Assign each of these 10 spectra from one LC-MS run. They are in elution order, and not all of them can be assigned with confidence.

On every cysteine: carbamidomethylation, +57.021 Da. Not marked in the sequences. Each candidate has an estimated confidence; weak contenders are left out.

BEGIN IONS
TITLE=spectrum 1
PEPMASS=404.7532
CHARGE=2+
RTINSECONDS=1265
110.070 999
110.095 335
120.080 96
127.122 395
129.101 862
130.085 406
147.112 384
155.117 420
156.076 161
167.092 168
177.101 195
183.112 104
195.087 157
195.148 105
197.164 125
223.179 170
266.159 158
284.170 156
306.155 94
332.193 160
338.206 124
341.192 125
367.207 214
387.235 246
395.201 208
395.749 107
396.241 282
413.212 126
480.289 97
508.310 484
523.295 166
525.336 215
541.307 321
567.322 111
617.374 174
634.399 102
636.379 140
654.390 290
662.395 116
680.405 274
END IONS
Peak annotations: y1 +K at 147.112; y2 +H at 284.170; y3 +G at 341.192; y5 +SL at 541.307; y6 +L at 654.390; b1 +[+26.0157]-K at 155.117; b5 at 525.336; b6 +H at 662.395; y1-18 at 129.101; y1-17 at 130.085; y2-18 at 266.159; y5-18 at 523.295; y6-18 at 636.379; b3-17 at 338.206; b5-17 at 508.310; a1 at 127.122; a6 at 634.399; prec-18^2 at 395.749; prec-17^2 at 396.241; GH-28 internal at 167.092; GH internal at 195.087; SLGH internal at 395.201; imm. H at 110.070
Best candidate: [+26.0157]-KLSLGHK [probable, 90%]
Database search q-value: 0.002

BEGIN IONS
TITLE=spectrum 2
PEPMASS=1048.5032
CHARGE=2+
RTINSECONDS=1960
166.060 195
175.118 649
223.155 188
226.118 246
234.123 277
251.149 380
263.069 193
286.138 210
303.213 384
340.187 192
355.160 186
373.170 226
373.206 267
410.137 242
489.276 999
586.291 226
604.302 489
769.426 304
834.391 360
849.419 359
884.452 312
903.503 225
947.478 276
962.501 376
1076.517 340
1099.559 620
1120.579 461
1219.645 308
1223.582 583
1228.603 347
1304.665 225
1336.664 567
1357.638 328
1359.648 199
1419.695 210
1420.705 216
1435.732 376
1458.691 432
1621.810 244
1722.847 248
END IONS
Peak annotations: y1 +R at 175.118; y2 +K at 303.213; y4 +GE at 489.276; y5 +D at 604.302; y7 +TE at 834.391; y8 +I at 947.478; y9 +E at 1076.517; y10 +F at 1223.582; y11 +L at 1336.664; y12 +V at 1435.732; y14 +GE at 1621.810; y15 +T at 1722.847; b3 +DKE at 373.170; y5-18 at 586.291; b2-18 at 226.118; b3-18 at 355.160; GEV internal at 286.138
Best candidate: DKETGEVLFEITEDGEKR via the M+1 peak [secure, 99%]
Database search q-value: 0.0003

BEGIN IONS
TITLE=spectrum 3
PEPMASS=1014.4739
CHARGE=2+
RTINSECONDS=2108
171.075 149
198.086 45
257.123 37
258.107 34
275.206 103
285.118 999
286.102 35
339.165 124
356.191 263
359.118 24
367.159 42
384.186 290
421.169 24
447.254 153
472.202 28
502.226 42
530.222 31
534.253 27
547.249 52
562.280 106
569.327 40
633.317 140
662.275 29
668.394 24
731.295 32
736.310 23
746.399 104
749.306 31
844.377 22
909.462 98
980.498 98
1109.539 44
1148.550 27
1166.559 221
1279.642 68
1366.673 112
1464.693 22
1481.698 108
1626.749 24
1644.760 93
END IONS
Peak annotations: y2 +KK at 275.206; y4 +GD at 447.254; y5 +D at 562.280; y6 +A at 633.317; y7 +L at 746.399; y8 +Y at 909.462; y9 +A at 980.498; y10 +E at 1109.539; y11 +G at 1166.559; y12 +L at 1279.642; y13 +S at 1366.673; y14 +D at 1481.698; y15 +Y at 1644.760; b2 +[+26.0157]-SG at 171.075; b3 +N at 285.118; b4 +V at 384.186; b5 +Y at 547.249; b6 +D at 662.275; b7 +S at 749.306; y11-18 at 1148.550; y15-18 at 1626.749; b4-17 at 367.159; b5-17 at 530.222; b7-18 at 731.295; b8-18 at 844.377; a3 at 257.123; a4 at 356.191; GEA internal at 258.107; ADGD internal at 359.118; GEAY internal at 421.169
Best candidate: [+26.0157]-SGNVYDSLGEAYLADGDKK [favoured, 75%]

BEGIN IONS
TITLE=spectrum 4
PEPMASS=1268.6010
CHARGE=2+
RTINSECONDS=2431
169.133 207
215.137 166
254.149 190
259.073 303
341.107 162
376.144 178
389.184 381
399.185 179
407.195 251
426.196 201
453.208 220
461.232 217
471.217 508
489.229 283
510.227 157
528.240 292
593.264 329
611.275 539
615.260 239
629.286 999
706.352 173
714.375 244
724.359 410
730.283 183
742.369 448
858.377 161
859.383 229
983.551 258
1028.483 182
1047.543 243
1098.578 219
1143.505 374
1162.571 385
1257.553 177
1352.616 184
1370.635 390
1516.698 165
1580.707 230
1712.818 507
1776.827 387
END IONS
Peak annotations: y3 +QM[+15.9949]L at 407.195; y9 at 1047.543; y10 +D at 1162.571; y14 at 1580.707; y16 +PV at 1776.827; b5 at 376.144; b6 +L at 489.229; y2-64 at 215.137; y3-18 at 389.184; y9-64 at 983.551; y10-64 at 1098.578; y14-64 at 1516.698; y16-64 at 1712.818; b6-18 at 471.217; b7-18 at 528.240; b8-18 at 629.286; b9-18 at 742.369; a6 at 461.232; PVSD internal at 399.185; PVSDTN[+0.9840] internal at 615.260
Best candidate: SSGSGLGTIPVSDTN[+0.9840]DKGLDNIQM[+15.9949]L [probable, 90%]

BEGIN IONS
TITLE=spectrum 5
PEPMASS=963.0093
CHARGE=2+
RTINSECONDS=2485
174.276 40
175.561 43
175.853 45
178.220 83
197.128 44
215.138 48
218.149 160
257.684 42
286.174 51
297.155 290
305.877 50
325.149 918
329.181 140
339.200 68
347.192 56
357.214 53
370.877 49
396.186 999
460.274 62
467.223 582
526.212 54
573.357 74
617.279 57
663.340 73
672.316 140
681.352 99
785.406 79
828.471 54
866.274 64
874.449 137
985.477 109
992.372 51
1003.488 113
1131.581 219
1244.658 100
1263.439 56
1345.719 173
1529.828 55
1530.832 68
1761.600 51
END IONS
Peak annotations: y2 +AK at 218.149; y3 +E at 347.192; y4 +L at 460.274; y5 +L at 573.357; y8 +GDE at 874.449; y9 +E at 1003.488; y10 +K at 1131.581; y11 +I at 1244.658; y12 +T at 1345.719; y14 +AI at 1529.828; b4 at 325.149; b5 +A at 396.186; b6 +A at 467.223; b8 +IT at 681.352; y3-18 at 329.181; y9-18 at 985.477; b8-18 at 663.340; a4 at 297.155; IT-18 internal at 197.128; IT internal at 215.138; AIT internal at 286.174; AAIT internal at 357.214; y14 13C at 1530.832
Best candidate: AN[-17.0265]GVAAITIKEGDELLEAK [favoured, 70%]

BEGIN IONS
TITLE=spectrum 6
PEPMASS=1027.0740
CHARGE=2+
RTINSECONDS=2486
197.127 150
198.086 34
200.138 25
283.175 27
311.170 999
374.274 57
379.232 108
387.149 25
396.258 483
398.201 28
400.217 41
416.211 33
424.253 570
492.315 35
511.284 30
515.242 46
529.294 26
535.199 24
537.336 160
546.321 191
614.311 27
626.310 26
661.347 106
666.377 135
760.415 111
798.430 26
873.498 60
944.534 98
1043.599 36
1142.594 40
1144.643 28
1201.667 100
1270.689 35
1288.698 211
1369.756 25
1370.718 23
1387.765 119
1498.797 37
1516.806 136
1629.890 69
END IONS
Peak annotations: y3 +KVK at 374.274; y5 +GD at 546.321; y6 +D at 661.347; y7 +V at 760.415; y8 +I at 873.498; y9 +A at 944.534; y10 +V at 1043.599; y11 +T at 1144.643; y12 +G at 1201.667; y13 +S at 1288.698; y14 +V at 1387.765; y15 +E at 1516.806; y16 +I at 1629.890; b2 +[+26.0157]-IG at 197.127; b3 +N at 311.170; b4 +I at 424.253; b5 +I at 537.336; b6 +E at 666.377; y5-17 at 529.294; y13-18 at 1270.689; y14-18 at 1369.756; y15-18 at 1498.797; a3 at 283.175; a4 at 396.258; VDGD internal at 387.149; GDKV internal at 400.217
Best candidate: [+26.0157]-IGNIIEVSGTVAIVDGDKVK [probable, 90%]
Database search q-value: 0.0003

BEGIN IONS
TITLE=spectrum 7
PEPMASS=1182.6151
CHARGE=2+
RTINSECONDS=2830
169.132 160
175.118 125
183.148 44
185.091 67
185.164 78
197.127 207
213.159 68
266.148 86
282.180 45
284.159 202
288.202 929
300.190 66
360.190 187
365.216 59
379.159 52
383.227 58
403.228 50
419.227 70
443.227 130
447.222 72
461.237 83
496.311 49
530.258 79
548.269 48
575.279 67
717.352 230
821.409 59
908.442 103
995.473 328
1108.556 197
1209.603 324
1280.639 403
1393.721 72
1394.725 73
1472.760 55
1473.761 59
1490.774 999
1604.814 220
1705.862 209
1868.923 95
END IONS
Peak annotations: y1 +R at 175.118; y2 +I at 288.202; y3 +D at 403.228; y6 +SW[+31.9898]L at 821.409; y7 +S at 908.442; y8 +S at 995.473; y9 +I at 1108.556; y10 +T at 1209.603; y11 +A at 1280.639; y12 +I at 1393.721; y13 +P at 1490.774; y14 +N at 1604.814; y15 +T at 1705.862; y16 +Y at 1868.923; b2 +IV at 213.159; b3 +S at 300.190; b5 +PV at 496.311; y5-17 at 717.352; y13-18 at 1472.760; y13-17 at 1473.761; b3-18 at 282.180; a2 at 185.164; PV-28 internal at 169.132; SP internal at 185.091; PV internal at 197.127; VSP-18 internal at 266.148; VSP internal at 284.159; PVY internal at 360.190; YTN internal at 379.159; VSPV internal at 383.227; SPVY internal at 447.222; PVYT internal at 461.237; PVYTN internal at 575.279; y12 13C at 1394.725
Best candidate: IVSPVYTNPIATISSSW[+31.9898]LDIR [probable, 85%]
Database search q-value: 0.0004

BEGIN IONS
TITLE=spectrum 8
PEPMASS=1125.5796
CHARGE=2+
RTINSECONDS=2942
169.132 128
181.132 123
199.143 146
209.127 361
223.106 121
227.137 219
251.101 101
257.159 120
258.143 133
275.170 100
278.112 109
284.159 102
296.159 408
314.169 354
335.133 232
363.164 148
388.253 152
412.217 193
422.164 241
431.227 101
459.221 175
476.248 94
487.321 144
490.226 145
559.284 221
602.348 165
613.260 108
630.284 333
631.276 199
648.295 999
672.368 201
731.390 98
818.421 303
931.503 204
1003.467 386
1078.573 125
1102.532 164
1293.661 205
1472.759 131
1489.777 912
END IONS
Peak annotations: y2 +QK at 275.170; y3 +L at 388.253; y4 +V at 487.321; y5 +D at 602.348; y6 +E at 731.390; y7 +S at 818.421; y8 +L at 931.503; y9 +F at 1078.573; y11 +SQ at 1293.661; y13 +PV at 1489.777; b2 +[+42.0106]-LA at 227.137; b3 +S at 314.169; b6 +YNG at 648.295; y2-18 at 257.159; y2-17 at 258.143; y13-17 at 1472.759; b2-18 at 209.127; b3-18 at 296.159; b4-18 at 459.221; b6-18 at 630.284; a2 at 199.143; SY-28 internal at 223.106; SY internal at 251.101; YN internal at 278.112; PVS internal at 284.159; YNG internal at 335.133; SQF internal at 363.164; PVSQ internal at 412.217; SYNG internal at 422.164; SQFL internal at 476.248; PVSQF internal at 559.284; PVSQFL internal at 672.368
Best candidate: [+42.0106]-LASYNGIPVSQFLSEDVLQK [probable, 90%]
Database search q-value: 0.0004

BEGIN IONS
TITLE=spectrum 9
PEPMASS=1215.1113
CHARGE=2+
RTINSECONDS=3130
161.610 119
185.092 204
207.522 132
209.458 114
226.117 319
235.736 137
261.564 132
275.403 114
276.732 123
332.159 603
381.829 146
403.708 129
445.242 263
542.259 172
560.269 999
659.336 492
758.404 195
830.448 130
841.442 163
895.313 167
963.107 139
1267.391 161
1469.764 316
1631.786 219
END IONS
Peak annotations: y14 at 1469.764; b2 +[+26.0157]-TG at 185.092; b3 +F at 332.159; b4 +I at 445.242; b5 +D at 560.269; b6 +V at 659.336; b7 +V at 758.404; b5-18 at 542.259; PQ internal at 226.117
Best candidate: [+26.0157]-TGFIDVVAMPQTFGVATIYSASK [uncertain, 40%]

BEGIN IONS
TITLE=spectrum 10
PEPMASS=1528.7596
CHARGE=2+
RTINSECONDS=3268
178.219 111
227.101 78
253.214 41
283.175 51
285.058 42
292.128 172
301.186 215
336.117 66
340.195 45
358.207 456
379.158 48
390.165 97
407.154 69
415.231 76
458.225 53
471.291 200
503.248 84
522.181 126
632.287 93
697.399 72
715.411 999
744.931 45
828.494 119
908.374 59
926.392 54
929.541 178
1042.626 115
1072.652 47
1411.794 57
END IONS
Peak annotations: y3 +PGK at 301.186; y4 +G at 358.207; y5 +L at 471.291; y7 +PF at 715.411; y8 +L at 828.494; y9 +T at 929.541; y10 +I at 1042.626; b3 +AGY at 292.128; b9 at 926.392; y3-18 at 283.175; y4-18 at 340.195; b9-18 at 908.374; PE internal at 227.101; N[+0.9840]GY internal at 336.117; PEY internal at 390.165; N[+0.9840]GYA internal at 407.154; PFLG internal at 415.231; ESLQ internal at 458.225; PEYI internal at 503.248; PEYIE internal at 632.287
Best candidate: AGYLN[+0.9840]GYADPEYIESLQQITLPFLGPGK via the M+1 peak [probable, 90%]

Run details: The sample material stems from Flavobacterium johnsoniae UW101. Recorded for this sample: strain: UW101; material: soluble fraction; extract: SDS-PAGE gel bands, trypsin digest. Enzyme used for proteolysis: trypsin. Source instrument: Orbitrap Fusion Lumos.